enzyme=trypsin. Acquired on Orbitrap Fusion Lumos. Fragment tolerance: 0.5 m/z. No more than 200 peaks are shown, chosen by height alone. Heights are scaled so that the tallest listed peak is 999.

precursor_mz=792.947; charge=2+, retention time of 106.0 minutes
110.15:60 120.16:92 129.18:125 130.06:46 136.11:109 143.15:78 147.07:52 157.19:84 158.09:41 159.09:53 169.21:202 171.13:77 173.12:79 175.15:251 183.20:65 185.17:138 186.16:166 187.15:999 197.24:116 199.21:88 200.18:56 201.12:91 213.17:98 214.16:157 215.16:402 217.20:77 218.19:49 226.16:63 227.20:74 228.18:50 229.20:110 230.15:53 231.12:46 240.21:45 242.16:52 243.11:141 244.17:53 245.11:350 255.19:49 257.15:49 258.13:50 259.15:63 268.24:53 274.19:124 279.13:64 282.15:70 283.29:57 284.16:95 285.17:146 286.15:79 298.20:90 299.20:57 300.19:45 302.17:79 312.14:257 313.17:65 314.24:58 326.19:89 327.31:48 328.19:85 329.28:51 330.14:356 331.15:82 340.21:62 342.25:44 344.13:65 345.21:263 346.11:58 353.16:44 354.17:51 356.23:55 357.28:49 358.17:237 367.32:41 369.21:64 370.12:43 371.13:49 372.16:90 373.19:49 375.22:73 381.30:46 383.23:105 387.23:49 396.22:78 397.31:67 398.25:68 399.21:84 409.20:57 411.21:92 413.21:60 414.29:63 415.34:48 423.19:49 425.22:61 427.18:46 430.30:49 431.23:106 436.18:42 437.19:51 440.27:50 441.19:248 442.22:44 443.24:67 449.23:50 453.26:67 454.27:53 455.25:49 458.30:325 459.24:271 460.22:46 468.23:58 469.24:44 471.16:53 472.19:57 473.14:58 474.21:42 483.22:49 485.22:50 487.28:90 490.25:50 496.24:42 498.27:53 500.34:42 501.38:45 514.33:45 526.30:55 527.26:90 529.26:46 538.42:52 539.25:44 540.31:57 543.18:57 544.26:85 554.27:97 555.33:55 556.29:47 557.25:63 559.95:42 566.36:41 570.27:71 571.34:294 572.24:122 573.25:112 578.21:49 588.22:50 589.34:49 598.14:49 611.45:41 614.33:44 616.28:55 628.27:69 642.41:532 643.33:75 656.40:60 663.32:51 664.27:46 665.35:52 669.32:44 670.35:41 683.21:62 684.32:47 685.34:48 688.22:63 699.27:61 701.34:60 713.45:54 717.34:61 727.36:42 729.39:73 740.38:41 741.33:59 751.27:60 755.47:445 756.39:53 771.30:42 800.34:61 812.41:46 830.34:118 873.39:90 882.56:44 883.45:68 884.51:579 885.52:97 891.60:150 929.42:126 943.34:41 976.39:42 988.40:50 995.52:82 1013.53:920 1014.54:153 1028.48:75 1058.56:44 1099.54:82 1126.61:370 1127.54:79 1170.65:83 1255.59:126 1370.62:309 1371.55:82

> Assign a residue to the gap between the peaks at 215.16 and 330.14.
That is a gap of 114.98, so it matches aspartate (D) (residue mass 115.03).

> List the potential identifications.
- TLDELEELAILAVR (firm, 99%)

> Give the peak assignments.
| m/z | ion |
|---|---|
| 175.15 | y(1) |
| 187.15 | a(2) |
| 215.16 | b(2) |
| 257.15 | y(2)-NH3 |
| 274.19 | y(2) |
| 302.17 | a(3) |
| 312.14 | b(3)-H2O |
| 328.19 | y(3)-NH3 |
| 330.14 | b(3) |
| 345.21 | y(3) |
| 431.23 | a(4) |
| 440.27 | y(4)-H2O |
| 441.19 | b(4)-H2O |
| 442.22 | b(4)-H2O 13C |
| 458.30 | y(4) |
| 544.26 | a(5) |
| 554.27 | b(5)-H2O |
| 571.34 | y(5) |
| 572.24 | b(5) |
| 642.41 | y(6) |
| 643.33 | y(6) 13C |
| 701.34 | b(6) |
| 755.47 | y(7) |
| 756.39 | y(7) 13C |
| 812.41 | b(7)-H2O |
| 830.34 | b(7) |
| 884.51 | y(8) |
| 885.52 | y(8) 13C |
| 943.34 | b(8) |
| 995.52 | y(9)-H2O |
| 1013.53 | y(9) |
| 1099.54 | a(10) |
| 1126.61 | y(10) |
| 1255.59 | y(11) |
| 1370.62 | y(12) |
| 1371.55 | y(12) 13C |

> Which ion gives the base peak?
The signal at m/z 187.15 is annotated a(2): the first 2 residues (TL), charge 1+, minus CO.